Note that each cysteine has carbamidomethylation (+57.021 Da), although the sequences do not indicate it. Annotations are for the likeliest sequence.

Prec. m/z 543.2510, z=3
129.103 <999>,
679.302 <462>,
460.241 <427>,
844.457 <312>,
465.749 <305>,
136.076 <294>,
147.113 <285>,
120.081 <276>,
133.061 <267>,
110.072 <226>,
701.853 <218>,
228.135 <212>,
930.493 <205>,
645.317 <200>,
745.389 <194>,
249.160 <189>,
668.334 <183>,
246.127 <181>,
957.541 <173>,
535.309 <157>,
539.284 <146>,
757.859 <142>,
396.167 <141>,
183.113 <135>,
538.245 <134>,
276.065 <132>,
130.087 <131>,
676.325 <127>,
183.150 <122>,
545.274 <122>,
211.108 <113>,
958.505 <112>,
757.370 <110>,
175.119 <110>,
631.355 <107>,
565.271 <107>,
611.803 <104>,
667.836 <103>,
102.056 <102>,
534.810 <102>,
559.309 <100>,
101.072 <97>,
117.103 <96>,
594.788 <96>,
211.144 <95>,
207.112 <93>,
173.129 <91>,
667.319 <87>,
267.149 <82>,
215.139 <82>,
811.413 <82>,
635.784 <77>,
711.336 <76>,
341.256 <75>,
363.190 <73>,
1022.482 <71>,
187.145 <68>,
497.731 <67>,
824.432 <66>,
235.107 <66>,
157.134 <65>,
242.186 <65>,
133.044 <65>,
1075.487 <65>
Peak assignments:
- y1 +K, 147.113
- y3 +SE, 363.190
- y4++ +Q, 246.127
- y8, 930.493
- y8++, 465.749
- y9++ +F, 539.284
- b2 +DC, 276.065
- y1-H2O, 129.103
- y1-NH3, 130.087
- y11-H2O++, 667.836
- y11-NH3++, 668.334
- Q immonium, 101.072
- E immonium, 102.056
- F immonium, 120.081
- C(cam) immonium, 133.044
Possible identities: {"DCQFFPDKVQSEK": "very high, 99%"}
Chemical formula: C71H106N18O24S
Calculated monoisotopic mass: 1626.7348 Da
Bond coverage: 6 of 12
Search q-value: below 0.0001
Precursor neutral mass: 1626.731 Da
Residues the ladder does not order: D1-C2, Q3-F4, P6-V9, S11-E12
Further peaks fit a co-eluting peptide: KLVWVPSEK (2+, m/z 543.32): b2 242.186, b3 341.256, y4 460.241, y5 559.309, y6 745.389, y7 844.457, y8 957.541

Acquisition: The specimen is from Mus musculus. Sample conditions: genotype: wild type; health: healthy. Cleavage enzyme: trypsin. Instrument: Q Exactive HF-X (fragmentation by HCD).